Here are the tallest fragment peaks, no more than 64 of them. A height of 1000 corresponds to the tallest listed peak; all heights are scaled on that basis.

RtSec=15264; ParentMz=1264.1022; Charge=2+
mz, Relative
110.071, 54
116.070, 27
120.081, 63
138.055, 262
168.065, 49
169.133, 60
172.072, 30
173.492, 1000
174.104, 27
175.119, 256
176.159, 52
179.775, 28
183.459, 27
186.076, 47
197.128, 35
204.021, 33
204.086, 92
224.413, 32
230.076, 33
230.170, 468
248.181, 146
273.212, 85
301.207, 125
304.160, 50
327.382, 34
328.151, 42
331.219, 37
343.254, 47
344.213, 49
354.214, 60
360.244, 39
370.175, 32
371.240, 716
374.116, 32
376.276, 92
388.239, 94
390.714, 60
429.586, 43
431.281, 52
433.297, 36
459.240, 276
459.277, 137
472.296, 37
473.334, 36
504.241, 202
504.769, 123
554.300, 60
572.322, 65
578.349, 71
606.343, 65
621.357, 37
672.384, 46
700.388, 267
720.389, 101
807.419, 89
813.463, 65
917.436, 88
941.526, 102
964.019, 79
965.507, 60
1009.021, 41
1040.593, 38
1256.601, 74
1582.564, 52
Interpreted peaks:
y3: 371.240
intact tag: 230.170
y1: 175.119
b3: 459.277
b1: 301.207
b5: 720.389
b2: 388.239
b6: 807.419
a1: 273.212
a4: 578.349
b4: 606.343
imm(F): 120.081
y3-NH3: 354.214
a3: 431.281
a2: 360.244
internal EED: 374.116
Interpretation: [TMT6plex]-ASAFNSWFENAEEDLTDPVR
Assignment confidence: 90%
Mass error: +1.3 ppm
Cleavages seen: 8 of 19
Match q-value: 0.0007
From protein: Spectrin alpha chain, non-erythrocytic 1 (SPTAN1, A0A0B8RZ36)
Residues: 2080-2099
Species: Sus scrofa
Order taken from the database: W7-D17, P18-V19

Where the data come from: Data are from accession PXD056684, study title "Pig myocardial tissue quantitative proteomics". Species of origin: Sus scrofa domesticus. Proteins were cut into peptides with trypsin. Mass spectrometer Orbitrap Fusion, fragmentation HCD.